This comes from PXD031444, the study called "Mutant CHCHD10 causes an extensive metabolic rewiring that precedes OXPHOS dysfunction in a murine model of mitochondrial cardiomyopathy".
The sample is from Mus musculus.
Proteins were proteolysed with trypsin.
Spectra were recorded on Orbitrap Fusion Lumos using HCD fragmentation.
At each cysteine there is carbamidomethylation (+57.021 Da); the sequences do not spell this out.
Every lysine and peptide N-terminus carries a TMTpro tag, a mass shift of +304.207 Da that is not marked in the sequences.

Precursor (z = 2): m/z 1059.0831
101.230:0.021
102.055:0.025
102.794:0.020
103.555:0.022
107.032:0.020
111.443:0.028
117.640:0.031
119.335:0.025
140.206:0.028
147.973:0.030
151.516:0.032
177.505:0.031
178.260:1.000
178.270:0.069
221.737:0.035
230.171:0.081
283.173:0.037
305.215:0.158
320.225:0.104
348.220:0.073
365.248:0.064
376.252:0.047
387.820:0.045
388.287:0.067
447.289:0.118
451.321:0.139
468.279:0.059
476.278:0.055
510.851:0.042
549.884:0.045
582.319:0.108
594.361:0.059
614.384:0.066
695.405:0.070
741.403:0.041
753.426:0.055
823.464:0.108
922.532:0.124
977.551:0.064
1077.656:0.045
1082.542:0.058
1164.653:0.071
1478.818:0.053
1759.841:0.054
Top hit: YNLQVLEAEGNMK
Confidence: 0.99
Modifications: only the fixed ones | Monoisotopic mass: 2116.1484 Da | Mass error: +1.5 ppm | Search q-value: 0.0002 | Protein's organism: Mus musculus | Order not fixed by the main ion series: A8-E9, G10-M12
Fragment ions:
451.321  y1
753.426  y4
1082.542  y7
468.279  b1
582.319  b2
695.405  b3
823.464  b4
922.532  b5
1164.653  b7
102.055  E immonium
305.215  intact tag